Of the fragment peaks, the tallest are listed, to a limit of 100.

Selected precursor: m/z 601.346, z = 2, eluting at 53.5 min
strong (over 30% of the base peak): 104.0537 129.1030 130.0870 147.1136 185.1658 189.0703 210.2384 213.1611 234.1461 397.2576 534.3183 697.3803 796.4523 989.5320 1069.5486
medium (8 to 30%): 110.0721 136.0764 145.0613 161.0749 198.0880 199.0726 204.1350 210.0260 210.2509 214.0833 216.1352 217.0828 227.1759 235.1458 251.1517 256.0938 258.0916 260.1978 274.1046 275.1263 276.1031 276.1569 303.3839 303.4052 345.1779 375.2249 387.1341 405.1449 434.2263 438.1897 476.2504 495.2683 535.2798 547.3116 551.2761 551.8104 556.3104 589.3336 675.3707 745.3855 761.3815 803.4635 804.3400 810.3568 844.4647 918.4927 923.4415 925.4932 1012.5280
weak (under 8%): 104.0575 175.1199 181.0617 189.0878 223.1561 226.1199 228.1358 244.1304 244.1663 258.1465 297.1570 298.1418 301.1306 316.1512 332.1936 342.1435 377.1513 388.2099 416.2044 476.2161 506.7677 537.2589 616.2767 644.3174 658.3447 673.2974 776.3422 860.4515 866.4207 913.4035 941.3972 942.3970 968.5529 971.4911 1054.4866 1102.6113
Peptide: VLADKQLAESK (prob. 99%)
Modifications: none
Calculated monoisotopic mass: 1200.6714 Da
Backbone bonds with an ion: 9 of 10
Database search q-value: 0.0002
Neutral mass: 1200.677 Da
Interpreted peaks: {"y1-H2O": 129.1030, "y1-NH3": 130.0870, "y1": 147.1136, "a2": 185.1658, "b2": 213.1611, "y2-H2O": 216.1352, "y2": 234.1461, "y3-H2O": 345.1779, "y4": 434.2263, "y9^2": 495.2683, "y5": 547.3116, "y10^2": 551.8104, "y6-NH3": 658.3447, "y6": 675.3707, "y7": 803.4635, "y8": 918.4927, "b9": 968.5529, "y9": 989.5320, "y10": 1102.6113}
Apparently also in the isolation window: MGSEVYHHLK/2 at m/z 600.80, with b2 189.0703, y2 260.1978, b3 276.1031, y3 397.2576, b4 405.1449, y4 534.3183, y5 697.3803, y6 796.4523, b7 804.3400, y7 925.4932, b8 941.3972, y8 1012.5280, b9 1054.4866, y9 1069.5486

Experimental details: Species sampled: Drosophila melanogaster. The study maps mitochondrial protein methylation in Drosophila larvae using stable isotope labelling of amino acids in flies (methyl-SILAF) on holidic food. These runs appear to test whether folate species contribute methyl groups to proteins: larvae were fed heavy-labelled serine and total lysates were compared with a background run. Enzyme used for proteolysis: trypsin. The method of fragmentation was HCD.